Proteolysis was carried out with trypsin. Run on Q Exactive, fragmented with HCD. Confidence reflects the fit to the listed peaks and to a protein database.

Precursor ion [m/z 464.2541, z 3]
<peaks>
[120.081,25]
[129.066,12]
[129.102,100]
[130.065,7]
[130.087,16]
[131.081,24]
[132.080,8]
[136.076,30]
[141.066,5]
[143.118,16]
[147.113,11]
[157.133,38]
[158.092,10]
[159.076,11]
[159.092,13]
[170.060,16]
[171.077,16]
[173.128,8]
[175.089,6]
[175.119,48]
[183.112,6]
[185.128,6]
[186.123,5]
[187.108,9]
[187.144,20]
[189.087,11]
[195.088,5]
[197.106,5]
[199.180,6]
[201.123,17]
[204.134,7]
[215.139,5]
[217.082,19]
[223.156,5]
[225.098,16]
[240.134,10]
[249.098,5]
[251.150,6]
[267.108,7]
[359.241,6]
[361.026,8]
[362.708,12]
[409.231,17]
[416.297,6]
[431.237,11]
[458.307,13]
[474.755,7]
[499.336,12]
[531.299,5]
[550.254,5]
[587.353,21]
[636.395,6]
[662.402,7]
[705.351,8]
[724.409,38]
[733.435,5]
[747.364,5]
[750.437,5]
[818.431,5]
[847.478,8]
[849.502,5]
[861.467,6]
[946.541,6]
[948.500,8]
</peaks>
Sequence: TDILSHHEVLAR [secure]
Molecular formula: C60H99N19O19; Theoretical neutral mass: 1389.7365 Da; Mass error: +2.9 ppm; Bonds covered: 9 of 11; Stretches of unproven order: T1-D2, L10-A11
Peak assignments:
m/z 158.092: y1-17
m/z 175.119: y1
m/z 189.087: a2
m/z 217.082: b2
m/z 359.241: y3
m/z 362.708: y6^2+
m/z 431.237: y7^2+
m/z 458.307: y4
m/z 474.755: y8^2+
m/z 531.299: y9^2+
m/z 587.353: y5
m/z 724.409: y6
m/z 861.467: y7
m/z 948.500: y8